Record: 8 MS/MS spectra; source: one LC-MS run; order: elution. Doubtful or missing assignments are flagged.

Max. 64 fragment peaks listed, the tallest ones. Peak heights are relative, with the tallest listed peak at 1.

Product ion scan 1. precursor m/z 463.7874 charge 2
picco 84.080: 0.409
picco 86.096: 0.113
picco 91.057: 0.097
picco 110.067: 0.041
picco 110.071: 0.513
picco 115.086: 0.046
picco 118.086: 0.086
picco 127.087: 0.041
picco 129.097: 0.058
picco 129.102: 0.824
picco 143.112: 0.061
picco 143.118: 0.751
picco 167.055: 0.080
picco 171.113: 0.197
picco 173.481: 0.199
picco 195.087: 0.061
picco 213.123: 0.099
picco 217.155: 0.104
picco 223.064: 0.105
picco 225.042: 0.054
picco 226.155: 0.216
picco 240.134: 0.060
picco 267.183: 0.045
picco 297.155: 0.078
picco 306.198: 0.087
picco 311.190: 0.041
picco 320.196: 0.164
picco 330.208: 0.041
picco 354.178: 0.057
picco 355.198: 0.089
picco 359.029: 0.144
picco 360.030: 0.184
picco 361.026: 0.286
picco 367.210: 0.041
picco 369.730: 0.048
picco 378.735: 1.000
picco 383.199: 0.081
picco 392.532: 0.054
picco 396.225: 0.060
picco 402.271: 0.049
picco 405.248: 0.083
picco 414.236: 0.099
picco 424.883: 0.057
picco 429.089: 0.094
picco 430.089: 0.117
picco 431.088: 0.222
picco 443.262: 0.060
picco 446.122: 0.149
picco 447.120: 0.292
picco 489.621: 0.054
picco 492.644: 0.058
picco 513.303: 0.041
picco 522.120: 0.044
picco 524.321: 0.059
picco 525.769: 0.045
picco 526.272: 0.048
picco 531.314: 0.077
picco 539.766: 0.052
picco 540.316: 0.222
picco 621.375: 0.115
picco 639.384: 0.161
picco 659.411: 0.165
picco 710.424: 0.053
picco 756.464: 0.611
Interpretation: AVPKEGKVV
Assignment confidence: confident
Close rivals: none close
Precursor error: +0.6 ppm
Intensity explained: 45%
Cleavages seen: 6 of 8
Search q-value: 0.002
Protein match: Histone-binding protein RBBP4 (RBBP4, Q09028)
Species: Homo sapiens
Order not fixed by the main ion series: A1-V2, G6-K7
Peak identities:
- 84.08: Imm-K-NH3
- 118.09: y1
- 143.12: a2
- 171.11: b2
- 217.16: y2
- 330.21: y6++
- 355.20: PKE internal
- 369.73: y7-H2O++
- 378.74: y7++
- 402.27: y4
- 405.25: b8++
- 414.24: EGKV internal
- 443.26: KEGK internal
- 513.30: y5-H2O
- 531.31: y5
- 540.32: PKEGK internal
- 639.38: PKEGKV internal
- 659.41: y6
- 710.42: b7
- 756.46: y7

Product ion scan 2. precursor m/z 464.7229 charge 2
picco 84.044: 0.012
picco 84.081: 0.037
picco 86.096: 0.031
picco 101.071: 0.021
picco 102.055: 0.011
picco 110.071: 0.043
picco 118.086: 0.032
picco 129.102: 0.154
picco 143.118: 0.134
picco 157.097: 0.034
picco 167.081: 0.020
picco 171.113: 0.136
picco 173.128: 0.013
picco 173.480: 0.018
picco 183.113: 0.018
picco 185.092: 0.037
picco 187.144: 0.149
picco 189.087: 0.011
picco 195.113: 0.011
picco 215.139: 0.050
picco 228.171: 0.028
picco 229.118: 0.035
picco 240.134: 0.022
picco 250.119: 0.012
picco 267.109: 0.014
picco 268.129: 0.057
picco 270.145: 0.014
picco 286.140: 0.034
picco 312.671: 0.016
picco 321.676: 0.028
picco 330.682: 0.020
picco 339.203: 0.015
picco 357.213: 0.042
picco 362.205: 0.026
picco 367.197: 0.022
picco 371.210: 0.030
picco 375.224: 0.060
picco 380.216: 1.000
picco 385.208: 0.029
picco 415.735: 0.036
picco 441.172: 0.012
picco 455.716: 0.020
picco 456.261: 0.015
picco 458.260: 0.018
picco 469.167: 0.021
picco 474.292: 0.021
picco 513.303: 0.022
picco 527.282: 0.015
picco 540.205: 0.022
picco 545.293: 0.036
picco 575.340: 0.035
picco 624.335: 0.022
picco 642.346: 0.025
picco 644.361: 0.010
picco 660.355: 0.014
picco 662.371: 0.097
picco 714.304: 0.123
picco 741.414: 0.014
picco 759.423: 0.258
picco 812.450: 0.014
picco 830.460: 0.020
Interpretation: TLSDEHAGV
Assignment confidence: tentative
Close rivals: none close
Peak identities:
- 84.04: Imm-E-H2O
- 86.10: Imm-L/I
- 102.06: Imm-E
- 110.07: Imm-H
- 118.09: y1
- 157.10: y2-H2O
- 187.14: a2
- 215.14: b2
- 455.72: p-H2O++
- 714.30: y7
Probably co-isolated: VAPSTVKEV, 2+, precursor 465.27. Ions: b2 171.11, y3 375.22, y4 474.29, y5 575.34, y6 662.37, y7 759.42, b8 812.45, y8 830.46

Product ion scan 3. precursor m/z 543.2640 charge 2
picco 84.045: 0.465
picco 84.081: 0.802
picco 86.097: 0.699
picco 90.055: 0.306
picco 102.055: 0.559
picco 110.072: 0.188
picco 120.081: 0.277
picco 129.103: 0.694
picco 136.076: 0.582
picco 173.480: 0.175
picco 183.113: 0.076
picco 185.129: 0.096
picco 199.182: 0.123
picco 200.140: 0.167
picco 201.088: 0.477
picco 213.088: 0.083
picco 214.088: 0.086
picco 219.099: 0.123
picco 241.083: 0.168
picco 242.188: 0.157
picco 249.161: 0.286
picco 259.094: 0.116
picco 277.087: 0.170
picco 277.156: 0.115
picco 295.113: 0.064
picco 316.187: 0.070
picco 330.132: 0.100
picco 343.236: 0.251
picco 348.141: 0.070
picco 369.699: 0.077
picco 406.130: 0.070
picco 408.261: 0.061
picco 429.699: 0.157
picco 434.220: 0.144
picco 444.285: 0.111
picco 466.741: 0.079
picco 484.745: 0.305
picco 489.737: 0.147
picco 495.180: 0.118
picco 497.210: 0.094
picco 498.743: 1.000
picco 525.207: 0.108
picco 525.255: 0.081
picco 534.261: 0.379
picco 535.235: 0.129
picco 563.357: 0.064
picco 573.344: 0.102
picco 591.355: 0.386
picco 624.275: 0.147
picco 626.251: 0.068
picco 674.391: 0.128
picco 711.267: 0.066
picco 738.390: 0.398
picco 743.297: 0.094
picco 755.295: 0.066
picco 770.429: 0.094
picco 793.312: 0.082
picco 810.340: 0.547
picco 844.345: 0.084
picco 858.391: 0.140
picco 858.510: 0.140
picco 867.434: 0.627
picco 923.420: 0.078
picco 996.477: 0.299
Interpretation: KLTTFM[Oxidation]EEA
Assignment confidence: confident
Close rivals: none close
Precursor error: +2.2 ppm
Intensity explained: 65%
Cleavages seen: 7 of 8
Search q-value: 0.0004
Protein match: CBP80/20-dependent translation initiation factor (CTIF, O43310)
Species: Homo sapiens
Order not fixed by the main ion series: K1-L2
Peak identities:
- 84.05: Imm-E-H2O
- 84.08: Imm-K-NH3
- 86.10: Imm-L/I
- 90.06: y1
- 102.06: Imm-E
- 120.08: Imm-F
- 201.09: y2-H2O
- 219.10: y2
- 241.08: EE-H2O internal
- 242.19: b2
- 259.09: EE internal
- 277.09: M[Oxidation]E internal
- 295.11: FM[Oxidation] internal
- 316.19: LTT internal
- 330.13: y3-H2O
- 343.24: b3
- 348.14: y3
- 369.70: b6++
- 406.13: M[Oxidation]EE internal
- 434.22: b7++
- 444.29: b4
- 489.74: b8-H2O++
- 495.18: y4
- 497.21: TTFM[Oxidation] internal
- 498.74: b8++
- 525.21: TFM[Oxidation]E internal
- 534.26: p-H2O++
- 563.36: a5
- 573.34: b5-H2O
- 591.36: b5
- 674.39: b6-CH4SO
- 738.39: b6
- 743.30: y6
- 844.35: y7
- 867.43: b7
- 996.48: b8

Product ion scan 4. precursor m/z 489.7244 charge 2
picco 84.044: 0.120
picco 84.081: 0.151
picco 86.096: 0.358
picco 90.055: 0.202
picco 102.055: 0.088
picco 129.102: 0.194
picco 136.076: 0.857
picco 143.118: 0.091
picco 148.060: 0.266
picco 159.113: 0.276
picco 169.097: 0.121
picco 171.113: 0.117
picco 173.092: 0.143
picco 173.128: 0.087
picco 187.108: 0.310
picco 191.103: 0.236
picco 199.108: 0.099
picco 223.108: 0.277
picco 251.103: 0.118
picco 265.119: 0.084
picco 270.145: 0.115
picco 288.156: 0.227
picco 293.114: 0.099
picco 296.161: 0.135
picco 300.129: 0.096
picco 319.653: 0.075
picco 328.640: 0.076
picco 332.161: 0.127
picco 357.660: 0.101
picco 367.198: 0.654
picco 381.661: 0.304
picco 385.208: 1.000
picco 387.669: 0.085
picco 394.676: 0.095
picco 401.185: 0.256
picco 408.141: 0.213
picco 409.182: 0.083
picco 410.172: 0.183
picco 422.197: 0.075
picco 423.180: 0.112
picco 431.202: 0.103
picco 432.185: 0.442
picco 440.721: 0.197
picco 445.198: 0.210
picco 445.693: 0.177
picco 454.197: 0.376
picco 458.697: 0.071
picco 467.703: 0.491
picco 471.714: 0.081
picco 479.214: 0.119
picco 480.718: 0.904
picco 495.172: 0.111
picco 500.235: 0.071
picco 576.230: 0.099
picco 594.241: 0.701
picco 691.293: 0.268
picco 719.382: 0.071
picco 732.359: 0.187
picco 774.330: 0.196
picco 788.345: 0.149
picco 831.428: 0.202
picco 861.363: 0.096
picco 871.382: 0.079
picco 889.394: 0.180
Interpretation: VSYEDPPTA
Assignment confidence: confident
Close rivals: none close
Precursor error: +0.1 ppm
Intensity explained: 62%
Cleavages seen: 6 of 8
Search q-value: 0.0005
Protein match: RNA-binding protein EWS (EWSR1, Q01844)
Species: Homo sapiens
Order not fixed by the main ion series: V1-S2, Y3-E4
Peak identities:
- 84.04: Imm-E-H2O
- 90.06: y1
- 102.06: Imm-E
- 136.08: Imm-Y
- 159.11: a2
- 169.10: b2-H2O
- 171.11: PT-CO internal
- 173.09: y2-H2O
- 187.11: b2
- 191.10: y2
- 199.11: PT internal
- 223.11: SY-CO internal
- 251.10: SY internal
- 265.12: YE-CO internal
- 270.15: y3-H2O
- 288.16: y3
- 293.11: YE internal
- 296.16: PPT internal
- 332.16: b3-H2O
- 367.20: y4-H2O
- 385.21: y4
- 408.14: YED internal
- 479.21: b4
- 480.72: p-H2O++
- 495.17: SYED internal
- 500.24: y5
- 576.23: b5-H2O
- 594.24: b5
- 691.29: b6
- 774.33: y7-H2O
- 788.35: b7
- 861.36: y8-H2O
- 871.38: b8-H2O
- 889.39: b8

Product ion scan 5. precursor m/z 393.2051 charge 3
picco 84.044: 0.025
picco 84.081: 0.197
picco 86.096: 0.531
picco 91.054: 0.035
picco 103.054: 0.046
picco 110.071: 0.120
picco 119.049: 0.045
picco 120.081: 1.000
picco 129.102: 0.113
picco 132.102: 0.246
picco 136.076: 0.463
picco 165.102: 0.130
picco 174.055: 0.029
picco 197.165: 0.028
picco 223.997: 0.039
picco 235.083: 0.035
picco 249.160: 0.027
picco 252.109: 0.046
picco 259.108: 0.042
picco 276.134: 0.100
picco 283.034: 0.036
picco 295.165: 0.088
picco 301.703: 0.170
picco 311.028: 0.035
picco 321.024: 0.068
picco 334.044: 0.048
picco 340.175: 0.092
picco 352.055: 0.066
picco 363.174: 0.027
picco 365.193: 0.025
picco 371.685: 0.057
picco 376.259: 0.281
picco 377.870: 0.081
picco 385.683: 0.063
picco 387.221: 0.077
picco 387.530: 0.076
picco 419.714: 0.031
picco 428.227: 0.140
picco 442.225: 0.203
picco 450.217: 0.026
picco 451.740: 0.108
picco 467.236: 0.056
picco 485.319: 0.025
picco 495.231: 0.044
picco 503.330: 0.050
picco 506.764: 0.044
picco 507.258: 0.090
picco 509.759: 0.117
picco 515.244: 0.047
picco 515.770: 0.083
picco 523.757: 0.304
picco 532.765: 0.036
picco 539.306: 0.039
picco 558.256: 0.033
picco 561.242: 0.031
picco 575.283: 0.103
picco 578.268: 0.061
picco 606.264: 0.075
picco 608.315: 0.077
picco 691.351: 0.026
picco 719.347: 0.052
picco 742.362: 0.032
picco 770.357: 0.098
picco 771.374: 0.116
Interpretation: FQDKNHLYL
Assignment confidence: confident
Close rivals: none close
Precursor error: +0.6 ppm
Intensity explained: 61%
Cleavages seen: 5 of 8
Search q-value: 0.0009
Protein match: Citron Rho-interacting kinase (CIT, O14578)
Species: Homo sapiens
Order not fixed by the main ion series: D3-H6
Peak identities:
- 84.04: Imm-Q-NH3
- 84.08: Imm-K-NH3
- 86.10: Imm-L/I
- 110.07: Imm-H
- 120.08: Imm-F
- 132.10: y1
- 136.08: Imm-Y
- 252.11: NH internal
- 259.11: b2-NH3
- 276.13: b2
- 295.17: y2
- 365.19: NHL internal
- 385.68: b6++
- 387.53: p-NH3+++
- 442.23: b7++
- 451.74: y7++
- 495.23: DKNH internal
- 506.76: y8-H2O++
- 507.26: y8-NH3++
- 515.24: b8-NH3++
- 515.77: y8++
- 523.76: b8++
- 742.36: a6
- 770.36: b6

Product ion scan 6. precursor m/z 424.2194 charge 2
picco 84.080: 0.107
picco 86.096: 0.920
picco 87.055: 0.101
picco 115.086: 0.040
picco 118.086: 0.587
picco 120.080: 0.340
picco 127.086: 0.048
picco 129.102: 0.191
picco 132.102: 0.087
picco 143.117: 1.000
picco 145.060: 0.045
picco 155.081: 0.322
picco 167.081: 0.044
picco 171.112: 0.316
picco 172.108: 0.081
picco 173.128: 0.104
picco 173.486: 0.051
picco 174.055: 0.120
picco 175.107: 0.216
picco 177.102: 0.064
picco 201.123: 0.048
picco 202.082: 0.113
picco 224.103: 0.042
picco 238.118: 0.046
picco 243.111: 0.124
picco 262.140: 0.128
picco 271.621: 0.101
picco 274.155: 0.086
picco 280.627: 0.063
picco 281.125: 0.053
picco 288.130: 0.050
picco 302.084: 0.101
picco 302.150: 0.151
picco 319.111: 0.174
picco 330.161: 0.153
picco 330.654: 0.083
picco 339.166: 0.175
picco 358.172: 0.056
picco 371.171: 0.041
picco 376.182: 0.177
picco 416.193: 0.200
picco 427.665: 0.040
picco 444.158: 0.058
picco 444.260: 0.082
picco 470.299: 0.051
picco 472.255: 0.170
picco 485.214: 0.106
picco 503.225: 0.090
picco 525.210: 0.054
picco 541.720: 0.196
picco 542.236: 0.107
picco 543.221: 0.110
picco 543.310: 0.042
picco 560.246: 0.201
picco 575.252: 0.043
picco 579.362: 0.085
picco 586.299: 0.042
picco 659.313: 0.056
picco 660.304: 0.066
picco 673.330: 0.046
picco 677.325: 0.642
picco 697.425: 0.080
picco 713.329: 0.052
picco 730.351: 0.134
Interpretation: GLPGFNSGV
Assignment confidence: confident
Close rivals: none close
Precursor error: +0.8 ppm
Intensity explained: 66%
Cleavages seen: 5 of 8
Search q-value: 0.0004
Protein match: Xyloside xylosyltransferase 1 (XXYLT1, Q8NBI6)
Species: Homo sapiens
Order not fixed by the main ion series: G1-L2, P3-F5
Peak identities:
- 86.10: Imm-L/I
- 87.06: Imm-N
- 118.09: y1
- 120.08: Imm-F
- 127.09: PG-CO internal
- 143.12: a2
- 145.06: SG internal
- 155.08: PG internal
- 171.11: b2
- 175.11: y2
- 202.08: NS internal
- 262.14: y3
- 302.15: PGF internal
- 358.17: y4-H2O
- 376.18: y4
- 416.19: PGFN internal
- 444.26: a5
- 472.26: b5
- 503.23: PGFNS internal
- 560.25: PGFNSG internal
- 586.30: b6
- 659.31: y7-H2O
- 660.30: y7-NH3
- 673.33: b7
- 677.33: y7
- 713.33: b8-NH3
- 730.35: b8

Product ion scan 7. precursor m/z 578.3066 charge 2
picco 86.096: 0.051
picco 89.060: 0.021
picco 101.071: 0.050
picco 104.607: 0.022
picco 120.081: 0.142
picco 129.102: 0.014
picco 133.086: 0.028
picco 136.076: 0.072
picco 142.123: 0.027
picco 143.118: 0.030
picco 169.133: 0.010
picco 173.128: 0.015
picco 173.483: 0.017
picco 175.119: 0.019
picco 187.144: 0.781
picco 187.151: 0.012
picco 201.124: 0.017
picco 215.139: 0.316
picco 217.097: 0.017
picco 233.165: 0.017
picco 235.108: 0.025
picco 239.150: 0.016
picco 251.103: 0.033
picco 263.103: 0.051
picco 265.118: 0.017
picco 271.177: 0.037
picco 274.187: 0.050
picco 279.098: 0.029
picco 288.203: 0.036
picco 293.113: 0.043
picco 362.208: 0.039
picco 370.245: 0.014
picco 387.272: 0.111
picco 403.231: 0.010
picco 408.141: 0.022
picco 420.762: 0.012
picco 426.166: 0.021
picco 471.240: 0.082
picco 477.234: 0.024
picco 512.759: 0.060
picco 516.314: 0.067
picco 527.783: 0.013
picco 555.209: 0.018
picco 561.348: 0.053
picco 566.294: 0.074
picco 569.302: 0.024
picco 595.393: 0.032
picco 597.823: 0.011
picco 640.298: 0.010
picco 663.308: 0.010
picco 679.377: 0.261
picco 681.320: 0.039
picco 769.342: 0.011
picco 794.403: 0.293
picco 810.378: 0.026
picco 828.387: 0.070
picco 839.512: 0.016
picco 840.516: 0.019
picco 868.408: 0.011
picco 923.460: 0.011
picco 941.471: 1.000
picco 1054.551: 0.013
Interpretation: TLFDYEVRL
Assignment confidence: confident
Close rivals: none close
Precursor error: +1.3 ppm
Intensity explained: 83%
Cleavages seen: 8 of 8
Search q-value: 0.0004
Protein match: E3 ubiquitin-protein ligase UHRF1 (UHRF1, Q96T88)
Species: Homo sapiens
Order not fixed by the main ion series: none
Peak identities:
- 86.10: Imm-L/I
- 120.08: Imm-F
- 136.08: Imm-Y
- 187.14: a2
- 215.14: b2
- 235.11: FD-CO internal
- 251.10: DY-CO internal
- 263.10: FD internal
- 265.12: YE-CO internal
- 271.18: y2-NH3
- 279.10: DY internal
- 288.20: y2
- 293.11: YE internal
- 362.21: b3
- 370.25: y3-NH3
- 387.27: y3
- 408.14: DYE internal
- 426.17: FDY internal
- 471.24: y7++
- 477.23: b4
- 512.76: b8++
- 516.31: y4
- 527.78: y8++
- 555.21: FDYE internal
- 569.30: p-H2O++
- 640.30: b5
- 679.38: y5
- 769.34: b6
- 794.40: y6
- 868.41: b7
- 923.46: y7-H2O
- 941.47: y7
- 1054.55: y8

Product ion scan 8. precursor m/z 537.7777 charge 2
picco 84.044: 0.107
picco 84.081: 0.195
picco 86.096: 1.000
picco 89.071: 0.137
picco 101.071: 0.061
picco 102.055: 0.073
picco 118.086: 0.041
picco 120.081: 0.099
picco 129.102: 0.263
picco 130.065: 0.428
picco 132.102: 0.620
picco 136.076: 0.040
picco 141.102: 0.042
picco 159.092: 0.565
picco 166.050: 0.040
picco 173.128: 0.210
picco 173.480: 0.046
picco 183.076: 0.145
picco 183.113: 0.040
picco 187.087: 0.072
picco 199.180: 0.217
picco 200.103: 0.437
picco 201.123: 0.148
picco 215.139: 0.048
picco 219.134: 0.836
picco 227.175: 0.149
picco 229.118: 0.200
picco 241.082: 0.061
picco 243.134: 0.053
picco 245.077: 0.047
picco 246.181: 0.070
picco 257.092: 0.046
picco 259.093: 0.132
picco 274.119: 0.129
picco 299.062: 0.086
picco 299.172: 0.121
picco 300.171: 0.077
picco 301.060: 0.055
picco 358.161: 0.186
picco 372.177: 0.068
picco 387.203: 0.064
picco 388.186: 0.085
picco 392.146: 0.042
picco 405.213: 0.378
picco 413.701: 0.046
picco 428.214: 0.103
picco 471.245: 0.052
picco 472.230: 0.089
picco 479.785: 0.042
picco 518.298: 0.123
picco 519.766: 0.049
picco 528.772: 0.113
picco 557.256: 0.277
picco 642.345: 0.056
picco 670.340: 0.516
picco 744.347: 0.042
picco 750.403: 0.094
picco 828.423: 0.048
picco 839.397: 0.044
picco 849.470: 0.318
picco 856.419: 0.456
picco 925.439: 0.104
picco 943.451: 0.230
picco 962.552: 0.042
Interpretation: AQVEEIWSL
Assignment confidence: confident
Close rivals: none close
Precursor error: +1.4 ppm
Intensity explained: 71%
Cleavages seen: 7 of 8
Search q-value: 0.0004
Protein match: Ubiquitin carboxyl-terminal hydrolase isozyme L5 (UCHL5, Q9Y5K5)
Species: Homo sapiens
Order not fixed by the main ion series: A1-Q2
Peak identities:
- 84.04: Imm-E-H2O
- 86.10: Imm-L/I
- 101.07: Imm-Q
- 102.06: Imm-E
- 132.10: y1
- 159.09: Imm-W
- 183.08: b2-NH3
- 200.10: b2
- 201.12: y2-H2O
- 215.14: EI-CO internal
- 219.13: y2
- 229.12: VE internal
- 241.08: EE-H2O internal
- 243.13: EI internal
- 259.09: EE internal
- 274.12: WS internal
- 299.17: b3
- 300.17: IW internal
- 358.16: VEE internal
- 372.18: EEI internal
- 387.20: y3-H2O
- 405.21: y3
- 428.21: b4
- 471.25: VEEI internal
- 518.30: y4
- 528.77: p-H2O++
- 557.26: b5
- 642.35: a6
- 670.34: b6
- 828.42: a7
- 839.40: b7-NH3
- 856.42: b7
- 925.44: b8-H2O
- 943.45: b8

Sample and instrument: The specimen is from Homo sapiens. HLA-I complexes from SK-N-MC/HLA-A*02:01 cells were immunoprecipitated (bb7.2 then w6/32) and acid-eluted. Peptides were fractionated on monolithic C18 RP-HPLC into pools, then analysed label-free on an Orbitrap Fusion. Enzyme: none (no digestion step). Instrument = Orbitrap Fusion; fragmentation = HCD.